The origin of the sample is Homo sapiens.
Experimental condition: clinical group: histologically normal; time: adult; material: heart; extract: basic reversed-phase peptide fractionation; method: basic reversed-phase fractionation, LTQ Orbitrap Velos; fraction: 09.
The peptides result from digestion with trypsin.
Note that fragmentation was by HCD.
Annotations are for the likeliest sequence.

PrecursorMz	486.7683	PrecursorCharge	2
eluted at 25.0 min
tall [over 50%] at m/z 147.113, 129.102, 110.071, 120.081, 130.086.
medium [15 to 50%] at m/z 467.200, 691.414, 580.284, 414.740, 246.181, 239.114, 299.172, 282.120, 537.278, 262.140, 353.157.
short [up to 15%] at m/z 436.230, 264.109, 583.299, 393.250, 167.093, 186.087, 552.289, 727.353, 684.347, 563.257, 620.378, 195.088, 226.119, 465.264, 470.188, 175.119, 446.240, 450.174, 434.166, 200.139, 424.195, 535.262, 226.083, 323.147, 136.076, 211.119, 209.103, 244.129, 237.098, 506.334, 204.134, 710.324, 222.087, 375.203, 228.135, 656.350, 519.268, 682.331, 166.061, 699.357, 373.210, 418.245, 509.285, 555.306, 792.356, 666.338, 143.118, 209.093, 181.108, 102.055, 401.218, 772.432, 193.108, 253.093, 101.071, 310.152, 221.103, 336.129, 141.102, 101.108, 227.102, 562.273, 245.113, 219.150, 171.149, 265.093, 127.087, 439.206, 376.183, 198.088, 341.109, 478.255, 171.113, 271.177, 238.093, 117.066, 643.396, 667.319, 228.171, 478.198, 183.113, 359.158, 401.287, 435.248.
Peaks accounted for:
K immonium: 101.11
H immonium: 110.07
a1: 117.07
F immonium: 120.08
y1-H2O: 129.10
y1-NH3: 130.09
y1: 147.11
int. HA-CO: 181.11
int. AN: 186.09
int. NL-CO: 200.14
int. HA: 209.10
int. NL: 228.14
y2-H2O: 228.17
y2: 246.18
b2-H2O: 264.11
b2: 282.12
int. ANL: 299.17
int. HAN: 323.15
b3: 353.16
int. NLF: 375.20
y3: 393.25
y7++: 414.74
int. HANL: 436.23
a4: 439.21
int. ANLF: 446.24
b4-NH3: 450.17
b4: 467.20
prec-NH3++: 478.26
y4: 506.33
a5: 552.29
b5-H2O: 562.27
b5-NH3: 563.26
b5: 580.28
y5: 620.38
y6: 691.41
a6: 699.36
b6-NH3: 710.32
b6: 727.35
Putative IDs:
1) [Carbamyl]-THANLFVK - 99%
Modified residues: carbamylation on the N-terminus; Chemical formula: C44H69N13O12; Intensity explained: 71%; Backbone bonds with an ion: 7 of 7; Species: Homo sapiens; Neutral mass: 971.522 Da